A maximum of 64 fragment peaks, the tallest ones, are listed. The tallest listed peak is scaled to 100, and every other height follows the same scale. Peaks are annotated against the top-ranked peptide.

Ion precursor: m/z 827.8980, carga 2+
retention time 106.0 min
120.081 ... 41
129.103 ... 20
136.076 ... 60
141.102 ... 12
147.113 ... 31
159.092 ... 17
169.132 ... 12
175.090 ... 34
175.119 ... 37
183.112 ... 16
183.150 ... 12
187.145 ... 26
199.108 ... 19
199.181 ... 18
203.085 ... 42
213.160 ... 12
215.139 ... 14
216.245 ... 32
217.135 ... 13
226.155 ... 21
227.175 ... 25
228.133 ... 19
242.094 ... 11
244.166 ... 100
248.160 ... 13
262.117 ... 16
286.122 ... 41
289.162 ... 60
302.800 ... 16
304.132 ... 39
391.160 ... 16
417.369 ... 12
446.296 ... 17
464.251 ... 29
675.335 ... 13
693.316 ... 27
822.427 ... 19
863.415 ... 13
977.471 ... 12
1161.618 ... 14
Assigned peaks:
* 147.11 = y1
* 244.17 = y2
* 464.25 = y4
* 693.32 = y7
* 863.42 = y9
* 977.47 = y10
* 203.09 = b2
* 304.13 = b3
* 129.10 = y1-H2O
* 226.16 = y2-H2O
* 286.12 = b3-H2O
* 175.09 = a2
* 187.15 = internal-TL-CO
* 215.14 = internal-TL
* 228.13 = internal-LN
* 262.12 = internal-NF
* 120.08 = immonium F
* 136.08 = immonium Y
Peptide matches:
* MATLNFNGIGGDGYPK - almost certain
Modifications: none; Share of listed intensity explained: 58%; Bonds covered: 8 of 15; Source protein: Protein UshA [includes: UDP-sugar hydrolase and 5'-nucleotidase] (ushA, B4F1P5); Location: 496-511; Organism: Proteus mirabilis; Residues whose order the peaks leave open: M1-A2, L4-F6, G8-I9, G10-D12, G13-Y14

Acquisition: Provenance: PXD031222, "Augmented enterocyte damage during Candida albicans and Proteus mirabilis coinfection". The study's record names Candida albicans and Proteus mirabilis HI4320. Sample conditions: strain: HI4320; medium: KBM cell culture medium; treatment: none (unconditioned medium); time: 5 h. Proteins were subjected to digestion with trypsin. The spectra were recorded on Q Exactive HF.